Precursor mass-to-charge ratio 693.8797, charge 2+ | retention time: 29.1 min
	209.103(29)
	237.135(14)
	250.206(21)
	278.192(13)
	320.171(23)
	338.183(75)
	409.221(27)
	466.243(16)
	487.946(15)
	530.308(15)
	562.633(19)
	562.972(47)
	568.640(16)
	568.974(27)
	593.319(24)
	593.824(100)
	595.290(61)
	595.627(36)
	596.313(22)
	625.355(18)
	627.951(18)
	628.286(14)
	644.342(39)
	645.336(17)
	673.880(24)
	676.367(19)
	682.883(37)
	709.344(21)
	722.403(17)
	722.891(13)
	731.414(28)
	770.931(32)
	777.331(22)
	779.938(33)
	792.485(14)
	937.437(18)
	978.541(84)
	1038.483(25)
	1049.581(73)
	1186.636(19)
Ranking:
#1 TVHAGEVGSAEVVK(+4) - high
Modifications: a SILAC label on K14
Formula: C59H95[2H]4N17O21
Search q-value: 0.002
Protein: Adenosine deaminase (ADA, P00813)
Location: 212-225
Measured neutral mass: 1385.745 Da
Order not shown by the fragments: T1-V2, V7-E11, V13-K14
Peak identities:
  209.103 int. HA
  237.135 int. VH
  250.206 y2
  320.171 b3-H2O
  338.183 b3
  409.221 b4
  466.243 b5
  593.824 y12++
  595.290 b6
  792.485 y8
  978.541 y10
  1038.483 b11
  1049.581 y11
  1186.636 y12

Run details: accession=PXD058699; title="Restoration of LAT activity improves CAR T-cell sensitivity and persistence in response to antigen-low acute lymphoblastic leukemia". Sample origin: Homo sapiens. Recorded for this sample: strain: Jurkat (CD22BBz CAR clone) co-incubated with NALM6; material: cells; time: 15 min co-incubation; extract: phosphopeptides (TiO2 and Fe-NTA enrichment); fraction: high pH fraction 5. Peptides were produced with trypsin as the protease. The spectra come from Q Exactive HF-X, and fragmentation was by HCD.